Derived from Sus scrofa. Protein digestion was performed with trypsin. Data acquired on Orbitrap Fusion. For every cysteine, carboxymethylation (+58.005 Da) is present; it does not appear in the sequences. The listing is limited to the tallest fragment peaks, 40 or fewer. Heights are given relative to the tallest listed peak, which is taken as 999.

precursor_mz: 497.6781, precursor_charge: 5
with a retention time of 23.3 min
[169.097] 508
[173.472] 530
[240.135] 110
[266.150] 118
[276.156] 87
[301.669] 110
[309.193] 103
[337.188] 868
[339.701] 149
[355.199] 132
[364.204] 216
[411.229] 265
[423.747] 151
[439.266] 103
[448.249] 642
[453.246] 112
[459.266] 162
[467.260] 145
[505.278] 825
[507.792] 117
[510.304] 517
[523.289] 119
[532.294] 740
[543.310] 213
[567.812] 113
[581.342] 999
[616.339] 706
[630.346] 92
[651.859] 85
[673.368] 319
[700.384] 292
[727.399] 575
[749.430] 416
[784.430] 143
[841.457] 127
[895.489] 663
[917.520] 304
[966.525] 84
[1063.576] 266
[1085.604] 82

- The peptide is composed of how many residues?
  It has 27 residues.

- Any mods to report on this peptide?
  No reportable modification.

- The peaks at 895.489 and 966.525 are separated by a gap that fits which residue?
  The distance between the peaks is 71.036, which fits the residue mass of alanine (A), 71.037.

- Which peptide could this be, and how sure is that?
  1. KPAAAAAPAPAPAPAPAPAPAPPKEEK (prob. 0.99)

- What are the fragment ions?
  276.156 y(2) +EK, 630.346 y(5) +PKE, 727.399 y(6) +P, 364.204 y(6)^2, 895.489 y(8) +PA, 448.249 y(8)^2, 966.525 y(9) +A, 1063.576 y(10) +P, 532.294 y(10)^2, 355.199 y(10)^3, 567.812 y(11)^2 +A, 616.339 y(12)^2 +P, 411.229 y(12)^3, 651.859 y(13)^2 +A, 700.384 y(14)^2 +P, 467.260 y(14)^3, 784.430 y(16)^2 +PA, 523.289 y(16)^3, 439.266 b(5), 510.304 b(6) +A, 581.342 b(7) +A, 339.701 b(8)^2 +P, 749.430 b(9) +A, 423.747 b(10)^2 +P, 917.520 b(11) +A, 459.266 b(11)^2, 507.792 b(12)^2 +P, 1085.604 b(13) +A, 543.310 b(13)^2, 169.097 PA internal, 240.135 PAA internal, 266.150 PAP internal, 337.188 APAP internal, 453.246 PAAAAA internal, 505.278 PAPAPA internal

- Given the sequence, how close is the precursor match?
  The error is +0.2 ppm, given a calculated m/z of 497.6780.